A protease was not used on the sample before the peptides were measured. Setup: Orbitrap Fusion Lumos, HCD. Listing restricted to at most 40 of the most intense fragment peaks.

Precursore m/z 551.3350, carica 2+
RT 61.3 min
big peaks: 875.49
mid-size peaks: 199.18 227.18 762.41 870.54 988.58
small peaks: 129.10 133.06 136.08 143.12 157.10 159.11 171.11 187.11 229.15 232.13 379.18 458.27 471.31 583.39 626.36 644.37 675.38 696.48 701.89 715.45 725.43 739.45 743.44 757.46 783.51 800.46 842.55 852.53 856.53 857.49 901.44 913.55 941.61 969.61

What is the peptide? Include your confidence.
ILISRISSVGG, firm, 99%

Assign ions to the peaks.
129.10 VG-CO internal | 133.06 y(2) | 157.10 VG internal | 159.11 SV-CO internal | 187.11 SV internal | 199.18 a(2) | 227.18 b(2) | 232.13 y(3) | 583.39 b(5) | 675.38 y(7) | 696.48 b(6) | 762.41 y(8) | 783.51 b(7) | 842.55 a(8) | 852.53 b(8)-H2O | 857.49 y(9)-H2O | 870.54 b(8) | 875.49 y(9) | 941.61 a(9) | 969.61 b(9) | 988.58 y(10)

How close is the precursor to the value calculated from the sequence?
The m/z should be 551.3350 in theory, so the error is +0.1 ppm.

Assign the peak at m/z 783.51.
The peak at m/z 783.51 is assigned to b(7), which represents the first 7 residues (ILISRIS), charge 1+.

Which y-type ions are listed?
y2, y3, y7, y8, y9 and y10.